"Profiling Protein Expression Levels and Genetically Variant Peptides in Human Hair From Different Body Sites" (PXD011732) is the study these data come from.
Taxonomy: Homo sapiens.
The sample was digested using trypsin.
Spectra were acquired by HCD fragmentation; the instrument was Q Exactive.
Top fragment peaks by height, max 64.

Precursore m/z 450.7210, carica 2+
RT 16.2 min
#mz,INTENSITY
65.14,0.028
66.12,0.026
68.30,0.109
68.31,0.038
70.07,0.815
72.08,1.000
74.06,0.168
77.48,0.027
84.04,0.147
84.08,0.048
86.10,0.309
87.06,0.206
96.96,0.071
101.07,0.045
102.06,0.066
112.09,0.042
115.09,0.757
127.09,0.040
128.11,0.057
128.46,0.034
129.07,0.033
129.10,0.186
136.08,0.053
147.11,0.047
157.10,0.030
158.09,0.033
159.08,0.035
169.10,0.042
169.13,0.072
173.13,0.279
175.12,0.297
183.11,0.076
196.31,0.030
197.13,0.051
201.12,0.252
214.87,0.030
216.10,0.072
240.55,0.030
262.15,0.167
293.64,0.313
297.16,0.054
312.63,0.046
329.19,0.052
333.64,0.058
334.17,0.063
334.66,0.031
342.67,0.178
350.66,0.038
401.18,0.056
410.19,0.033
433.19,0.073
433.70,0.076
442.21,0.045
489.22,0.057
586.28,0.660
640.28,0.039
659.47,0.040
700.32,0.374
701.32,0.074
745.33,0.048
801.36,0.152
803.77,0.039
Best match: VTNPC[+57.0215]GPR 99%
PTMs: carbamidomethylation on C5
Elemental formula: C36H61N13O12S
Precursor mass error: -1.0 ppm
Matched intensity: 60%
Cleavages seen: 6 of 7
Species: Homo sapiens
Measured neutral mass: 899.427 Da
Cleavage: one end was not made by the enzyme
Order not fixed by the main ion series: G6-P7
Fragment matches: 72.08 imm(V) | 70.07 imm(P) | 586.28 y5 | 700.32 y6 | 293.64 y5(2+) | 175.12 y1 | 173.13 a2 | 201.12 b2 | 87.06 imm(N) | 74.06 imm(T) | 801.36 y7 | 183.11 b2-18 | 216.10 TN internal | 489.22 y4 | 401.18 y7(2+) | 297.16 b3-18 | 329.19 y3 | 442.21 precursor-17(2+) | 112.09 imm(R-17) | 350.66 y6(2+) | 158.09 y1-17